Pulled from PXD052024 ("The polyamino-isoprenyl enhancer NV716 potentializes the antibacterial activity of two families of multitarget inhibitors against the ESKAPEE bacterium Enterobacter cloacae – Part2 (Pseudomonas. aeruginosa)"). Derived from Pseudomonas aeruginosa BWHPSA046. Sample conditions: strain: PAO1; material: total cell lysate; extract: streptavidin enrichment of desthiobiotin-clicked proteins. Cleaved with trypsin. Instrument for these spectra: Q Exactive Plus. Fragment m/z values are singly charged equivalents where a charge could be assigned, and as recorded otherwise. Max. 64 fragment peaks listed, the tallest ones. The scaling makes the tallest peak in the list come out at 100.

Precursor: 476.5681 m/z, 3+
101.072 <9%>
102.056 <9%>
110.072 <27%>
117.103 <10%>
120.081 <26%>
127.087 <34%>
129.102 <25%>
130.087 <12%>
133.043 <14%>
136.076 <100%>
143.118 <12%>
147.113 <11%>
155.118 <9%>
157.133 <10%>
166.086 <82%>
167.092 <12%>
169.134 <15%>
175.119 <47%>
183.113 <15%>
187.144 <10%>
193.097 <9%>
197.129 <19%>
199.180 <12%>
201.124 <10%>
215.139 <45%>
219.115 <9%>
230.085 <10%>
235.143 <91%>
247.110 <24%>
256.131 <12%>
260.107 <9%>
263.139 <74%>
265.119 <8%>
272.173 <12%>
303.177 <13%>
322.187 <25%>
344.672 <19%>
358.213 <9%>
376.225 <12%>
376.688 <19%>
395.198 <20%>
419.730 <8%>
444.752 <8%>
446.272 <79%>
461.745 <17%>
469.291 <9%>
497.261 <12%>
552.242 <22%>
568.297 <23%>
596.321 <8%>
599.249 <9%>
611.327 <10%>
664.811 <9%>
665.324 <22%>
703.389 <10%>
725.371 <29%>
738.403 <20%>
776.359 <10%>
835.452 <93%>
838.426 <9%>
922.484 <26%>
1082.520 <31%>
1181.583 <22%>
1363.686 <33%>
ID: VM(ox)VC(cam)SPGLAH(cam)QR
Match probability: 90%
Molecular formula: C58H98N20O18S2 | Theoretical neutral mass: 1426.6809 Da | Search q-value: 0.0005 | Protein: Arginine deiminase (arcA, P13981) | Protein's organism: Pseudomonas aeruginosa | Residues whose order the peaks leave open: G7-L8
Fragment ions:
101.072: Q immonium
110.072: H immonium
133.043: C(cam) immonium
175.119: y1
183.113: b2-64
219.115: a2
247.110: b2
303.177: y2
461.745: y8^2
497.261: y3
568.297: y4
664.811: y11^2
738.403: y6
835.452: y7
922.484: y8
1082.520: y9
1181.583: y10